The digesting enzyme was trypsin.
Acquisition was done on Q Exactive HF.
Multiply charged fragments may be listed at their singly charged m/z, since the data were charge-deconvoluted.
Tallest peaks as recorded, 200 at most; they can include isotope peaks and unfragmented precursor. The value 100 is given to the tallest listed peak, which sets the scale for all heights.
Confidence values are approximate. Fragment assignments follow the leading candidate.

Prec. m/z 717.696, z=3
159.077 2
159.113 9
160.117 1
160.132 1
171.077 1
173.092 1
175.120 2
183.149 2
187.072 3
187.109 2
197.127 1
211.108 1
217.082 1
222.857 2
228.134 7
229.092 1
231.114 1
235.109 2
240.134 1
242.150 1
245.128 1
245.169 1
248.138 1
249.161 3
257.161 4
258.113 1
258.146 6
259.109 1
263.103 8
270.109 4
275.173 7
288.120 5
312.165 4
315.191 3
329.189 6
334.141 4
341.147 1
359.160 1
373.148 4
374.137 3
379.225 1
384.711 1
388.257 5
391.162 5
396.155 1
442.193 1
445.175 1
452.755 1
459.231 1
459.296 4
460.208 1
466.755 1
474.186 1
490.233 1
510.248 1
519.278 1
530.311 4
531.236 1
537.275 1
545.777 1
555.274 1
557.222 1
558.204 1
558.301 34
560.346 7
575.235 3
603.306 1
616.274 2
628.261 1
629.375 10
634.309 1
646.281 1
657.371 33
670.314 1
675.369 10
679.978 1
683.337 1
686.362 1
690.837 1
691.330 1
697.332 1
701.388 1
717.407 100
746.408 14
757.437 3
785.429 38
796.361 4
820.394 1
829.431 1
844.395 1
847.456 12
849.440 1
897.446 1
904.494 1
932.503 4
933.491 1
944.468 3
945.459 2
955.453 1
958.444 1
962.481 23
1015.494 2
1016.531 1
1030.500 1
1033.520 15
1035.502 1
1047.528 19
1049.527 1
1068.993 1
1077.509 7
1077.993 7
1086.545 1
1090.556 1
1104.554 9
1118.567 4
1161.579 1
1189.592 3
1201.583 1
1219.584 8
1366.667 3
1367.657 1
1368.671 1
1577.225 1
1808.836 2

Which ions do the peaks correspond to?
785.429 -> b8+, 558.301 -> b6+, 657.371 -> b7+, 962.481 -> y9+, 1047.528 -> b10+, 1033.520 -> y10+, 746.408 -> y7+, 847.456 -> y8+, 675.369 -> y6+, 629.375 -> a7+, 1104.554 -> y11+, 263.103 -> internal FD, 1219.584 -> y12+, 275.173 -> y2+, 560.346 -> y5+, 228.134 -> internal VQ, 258.146 -> y2-NH3+, 329.189 -> b7++, 388.257 -> y3+, 391.162 -> internal QFD, 288.120 -> internal ADT, 530.311 -> a6+, 932.503 -> b9+, 257.161 -> y2-H2O+, 270.109 -> internal ADT-H2O, 1118.567 -> b11+, 459.296 -> y4+, 334.141 -> internal FDA, 757.437 -> a8+, 944.468 -> y9-H2O+, 187.072 -> internal DA, 1189.592 -> b12+, 1366.667 -> y13+, 159.077 -> internal GT, 235.109 -> internal FD-CO, 945.459 -> y9-NH3+, 359.160 -> internal AADT, 459.231 -> b5+, 217.082 -> internal DT, 242.150 -> internal IQ, 466.755 -> b9++, 1086.545 -> y11-H2O+, 490.233 -> internal VQFD, 1201.583 -> y12-H2O+, 384.711 -> b8-NH3++, 1030.500 -> b10-NH3+, 173.092 -> internal TA

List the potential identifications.
SRGTGVVQFDAADTADTAIQK [0.99]